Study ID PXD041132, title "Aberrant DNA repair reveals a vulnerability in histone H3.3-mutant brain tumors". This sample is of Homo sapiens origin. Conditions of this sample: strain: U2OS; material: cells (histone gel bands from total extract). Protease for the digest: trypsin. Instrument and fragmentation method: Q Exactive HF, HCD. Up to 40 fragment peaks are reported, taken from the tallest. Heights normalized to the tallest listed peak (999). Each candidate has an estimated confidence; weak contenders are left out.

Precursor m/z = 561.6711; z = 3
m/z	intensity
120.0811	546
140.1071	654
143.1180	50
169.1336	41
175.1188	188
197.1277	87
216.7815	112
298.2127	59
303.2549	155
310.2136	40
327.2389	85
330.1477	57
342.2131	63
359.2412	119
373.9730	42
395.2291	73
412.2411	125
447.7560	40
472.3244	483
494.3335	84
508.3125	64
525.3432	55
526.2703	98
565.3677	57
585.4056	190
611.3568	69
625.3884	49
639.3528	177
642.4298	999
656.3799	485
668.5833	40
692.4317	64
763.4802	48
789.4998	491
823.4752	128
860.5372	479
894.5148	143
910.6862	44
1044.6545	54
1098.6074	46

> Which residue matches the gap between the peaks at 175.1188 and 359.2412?
Observed difference: 184.1224. Matching residue: lysine (K) with propionylation. Residue mass: 184.1212.

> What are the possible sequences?
#1 MPTPVIK(prop)AFGILK(prop)R, probability 0.90

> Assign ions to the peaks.
y1 = 175.1188, y2 = 359.2412, y3 = 472.3244, y4 = 585.4056, y5 = 642.4298, y6 = 789.4998, y7 = 860.5372, y8 = 1044.6545, b3 = 330.1477, b5 = 526.2703, b6 = 639.3528, b7 = 823.4752, b7^2+ = 412.2411, b8 = 894.5148, b8^2+ = 447.7560, b10 = 1098.6074, y2-NH3 = 342.2131, a6 = 611.3568, internal PV-CO = 169.1336, internal PV = 197.1277, internal IK(prop) = 298.2127, internal PVI = 310.2136, internal PTPV = 395.2291, internal PVIK(prop) = 494.3335, internal PTPVI = 508.3125, internal PVIK(prop)A = 565.3677, internal PTPVIK(prop) = 692.4317, imm. F = 120.0811

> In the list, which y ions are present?
y1, y2, y3, y4, y5, y6, y7 and y8.

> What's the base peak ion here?
You are looking at y5 at m/z 642.4298, which corresponds to the last 5 residues (GILKR), charge 1+.

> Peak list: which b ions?
b3, b5, b6, b7, b8 and b10.